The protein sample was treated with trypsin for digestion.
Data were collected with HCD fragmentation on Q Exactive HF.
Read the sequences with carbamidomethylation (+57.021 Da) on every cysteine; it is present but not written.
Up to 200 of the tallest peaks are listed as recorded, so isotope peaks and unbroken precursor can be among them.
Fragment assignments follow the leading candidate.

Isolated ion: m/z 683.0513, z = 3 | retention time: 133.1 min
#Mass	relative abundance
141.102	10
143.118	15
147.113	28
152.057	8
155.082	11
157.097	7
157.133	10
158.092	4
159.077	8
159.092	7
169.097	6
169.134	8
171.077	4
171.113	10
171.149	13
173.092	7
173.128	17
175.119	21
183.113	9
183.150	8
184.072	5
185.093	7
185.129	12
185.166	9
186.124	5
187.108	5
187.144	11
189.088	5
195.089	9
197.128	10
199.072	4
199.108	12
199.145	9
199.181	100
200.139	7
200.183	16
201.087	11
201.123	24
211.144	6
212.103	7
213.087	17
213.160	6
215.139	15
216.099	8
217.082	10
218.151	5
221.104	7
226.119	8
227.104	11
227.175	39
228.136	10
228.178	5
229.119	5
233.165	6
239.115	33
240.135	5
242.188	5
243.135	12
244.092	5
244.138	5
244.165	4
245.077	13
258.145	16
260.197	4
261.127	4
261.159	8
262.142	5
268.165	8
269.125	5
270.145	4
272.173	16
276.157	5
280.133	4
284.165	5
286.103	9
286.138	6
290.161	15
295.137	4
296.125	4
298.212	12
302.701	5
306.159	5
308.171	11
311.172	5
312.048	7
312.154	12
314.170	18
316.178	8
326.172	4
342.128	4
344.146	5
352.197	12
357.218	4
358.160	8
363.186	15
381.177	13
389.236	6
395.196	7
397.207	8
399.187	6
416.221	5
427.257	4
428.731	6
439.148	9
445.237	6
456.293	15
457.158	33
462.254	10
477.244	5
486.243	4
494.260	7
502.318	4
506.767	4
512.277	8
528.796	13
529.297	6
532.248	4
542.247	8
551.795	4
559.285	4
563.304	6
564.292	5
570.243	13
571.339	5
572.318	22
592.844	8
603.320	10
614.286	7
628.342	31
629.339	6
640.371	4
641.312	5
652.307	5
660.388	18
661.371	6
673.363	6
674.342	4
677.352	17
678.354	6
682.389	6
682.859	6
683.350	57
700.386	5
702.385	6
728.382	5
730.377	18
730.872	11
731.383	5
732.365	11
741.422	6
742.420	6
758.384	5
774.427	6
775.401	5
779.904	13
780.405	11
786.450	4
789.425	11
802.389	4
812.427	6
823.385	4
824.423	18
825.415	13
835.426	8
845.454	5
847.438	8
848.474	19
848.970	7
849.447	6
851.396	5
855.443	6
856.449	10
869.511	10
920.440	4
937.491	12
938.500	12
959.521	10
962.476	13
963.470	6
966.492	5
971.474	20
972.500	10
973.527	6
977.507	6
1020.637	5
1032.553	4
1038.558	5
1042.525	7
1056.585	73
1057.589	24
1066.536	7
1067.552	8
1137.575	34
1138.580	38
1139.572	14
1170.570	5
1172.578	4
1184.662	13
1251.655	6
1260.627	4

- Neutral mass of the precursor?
  Take the m/z, subtract 1.00728, multiply what remains by 3, and you get 2046.132 Da.

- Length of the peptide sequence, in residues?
  Its length is 19 residues.

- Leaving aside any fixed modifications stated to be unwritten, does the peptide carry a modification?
  No reportable modification.

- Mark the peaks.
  {"158.092": "y(1)-NH3", "175.119": "y(1)", "221.104": "b(2)-H2O", "239.115": "b(2)", "272.173": "y(2)", "352.197": "b(3)", "456.293": "y(4)", "528.796": "y(10)^2", "529.297": "y(10)^2 M+1", "592.844": "y(11)^2", "640.371": "y(12)-H2O^2", "660.388": "y(6)", "732.365": "b(7)-H2O", "789.425": "y(7)", "845.454": "b(8)-H2O", "848.474": "y(16)^2", "848.970": "y(16)^2 M+1", "959.521": "y(9)", "1056.585": "y(10)", "1057.589": "y(10) M+1"}

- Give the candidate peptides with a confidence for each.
  HTIPDVSIKPGLEGFALPR
Reliability: 0.99
Alternative assignments: none in contention

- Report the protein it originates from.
  DNA replication licensing factor mcm-5 (mcm-5, Q21902, Caenorhabditis elegans), residues 177 to 195.

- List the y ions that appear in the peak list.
  y1, y2, y4, y6, y7, y9, y10, y11 and y16.

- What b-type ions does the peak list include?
  b2 and b3.

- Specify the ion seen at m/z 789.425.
  Peak m/z 789.425 -> y(7): the last 7 residues (EGFALPR), charge 1+.